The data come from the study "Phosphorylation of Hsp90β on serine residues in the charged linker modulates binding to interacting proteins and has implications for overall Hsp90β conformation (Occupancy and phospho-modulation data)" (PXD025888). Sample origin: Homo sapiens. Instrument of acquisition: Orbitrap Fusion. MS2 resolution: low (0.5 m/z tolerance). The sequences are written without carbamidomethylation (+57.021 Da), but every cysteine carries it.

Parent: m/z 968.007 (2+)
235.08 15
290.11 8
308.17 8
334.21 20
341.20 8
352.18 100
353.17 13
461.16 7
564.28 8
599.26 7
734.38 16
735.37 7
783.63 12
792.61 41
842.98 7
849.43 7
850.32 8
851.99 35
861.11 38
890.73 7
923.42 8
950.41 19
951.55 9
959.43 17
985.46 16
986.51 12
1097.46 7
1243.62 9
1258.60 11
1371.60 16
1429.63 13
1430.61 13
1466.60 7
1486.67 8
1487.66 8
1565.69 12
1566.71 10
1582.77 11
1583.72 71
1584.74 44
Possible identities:
* TLHPDLGTDK[Label:13C(6)15N(2)]DK[Label:13C(6)15N(2)]EQWK[Label:13C(6)15N(2)], probability 99%
PTMs: a heavy SILAC label on K10, a heavy SILAC label on K12 and a heavy SILAC label on K16; Elemental formula: C66[13C]18H131N17[15N]6O28; Share of listed intensity explained: 77%
Labelled peaks:
235.08 15 n/a
290.11 8 n/a
308.17 8 n/a
334.21 20 b3-H2O
341.20 8 y2
352.18 100 b3
353.17 13 b3 M+1
461.16 7 n/a
564.28 8 b5
599.26 7 n/a
734.38 16 y5 or b7
735.37 7 n/a
783.63 12 y13-H2O++
792.61 41 y13++
842.98 7 n/a
849.43 7 y6
850.32 8 n/a
851.99 35 y14-H2O++
861.11 38 y14++
890.73 7 n/a
923.42 8 n/a
950.41 19 b9
951.55 9 b9 M+1
959.43 17 n/a
985.46 16 y7
986.51 12 y7 M+1
1097.46 7 n/a
1243.62 9 n/a
1258.60 11 y10
1371.60 16 y11
1429.63 13 n/a
1430.61 13 n/a
1466.60 7 b13
1486.67 8 y12
1487.66 8 y12 M+1
1565.69 12 y13-H2O
1566.71 10 n/a
1582.77 11 n/a
1583.72 71 y13
1584.74 44 y13 M+1